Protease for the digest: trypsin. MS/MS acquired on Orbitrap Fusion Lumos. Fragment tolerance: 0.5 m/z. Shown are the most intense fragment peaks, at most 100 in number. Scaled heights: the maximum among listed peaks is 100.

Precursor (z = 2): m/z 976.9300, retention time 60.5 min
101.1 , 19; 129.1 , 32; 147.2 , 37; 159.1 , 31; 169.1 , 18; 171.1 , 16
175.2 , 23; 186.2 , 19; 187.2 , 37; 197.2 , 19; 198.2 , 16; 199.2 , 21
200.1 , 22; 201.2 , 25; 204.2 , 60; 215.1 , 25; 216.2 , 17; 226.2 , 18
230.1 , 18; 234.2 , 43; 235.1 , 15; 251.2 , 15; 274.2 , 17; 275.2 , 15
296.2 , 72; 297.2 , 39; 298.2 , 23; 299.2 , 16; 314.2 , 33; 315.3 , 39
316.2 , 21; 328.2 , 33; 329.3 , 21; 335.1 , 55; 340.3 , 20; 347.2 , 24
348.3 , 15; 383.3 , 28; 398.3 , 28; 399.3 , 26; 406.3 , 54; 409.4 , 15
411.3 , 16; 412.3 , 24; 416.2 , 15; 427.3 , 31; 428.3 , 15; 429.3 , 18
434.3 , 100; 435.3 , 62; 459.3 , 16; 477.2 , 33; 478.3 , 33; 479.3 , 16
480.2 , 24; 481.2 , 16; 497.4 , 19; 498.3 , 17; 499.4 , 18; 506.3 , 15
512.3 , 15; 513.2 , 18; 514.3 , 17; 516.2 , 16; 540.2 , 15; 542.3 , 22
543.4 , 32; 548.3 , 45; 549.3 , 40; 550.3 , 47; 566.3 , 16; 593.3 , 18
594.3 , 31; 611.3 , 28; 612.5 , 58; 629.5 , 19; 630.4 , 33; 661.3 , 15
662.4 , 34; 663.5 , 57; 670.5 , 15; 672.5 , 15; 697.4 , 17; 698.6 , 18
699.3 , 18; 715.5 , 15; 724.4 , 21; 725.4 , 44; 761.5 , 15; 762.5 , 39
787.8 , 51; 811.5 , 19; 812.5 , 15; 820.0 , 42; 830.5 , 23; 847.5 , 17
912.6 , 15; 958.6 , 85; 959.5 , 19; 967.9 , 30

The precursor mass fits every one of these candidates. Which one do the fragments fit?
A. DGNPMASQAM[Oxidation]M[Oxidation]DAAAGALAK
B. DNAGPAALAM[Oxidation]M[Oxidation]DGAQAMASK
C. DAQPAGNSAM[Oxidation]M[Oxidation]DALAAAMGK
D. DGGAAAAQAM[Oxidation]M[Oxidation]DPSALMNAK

Candidate C. b and y ions matched to peaks: 4 for A, 4 for B, 16 for C and 3 for D.

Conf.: near certain, 99%
Annotated peaks:
mz,ion
147.2,y1 +K
204.2,y2 +G
335.1,y3 +M
406.3,y4 +A
477.2,y5 +A
548.3,y6 +A
661.3,y7 +L
847.5,y9 +DA
820.0,y17²⁺
187.2,b2 +DA
315.3,b3 +Q
412.3,b4 +P
540.2,b6 +AG
129.1,y1-H2O
186.2,y2-H2O
459.3,y5-H2O
169.1,b2-H2O
159.1,a2
512.3,a6
967.9,parent-H2O²⁺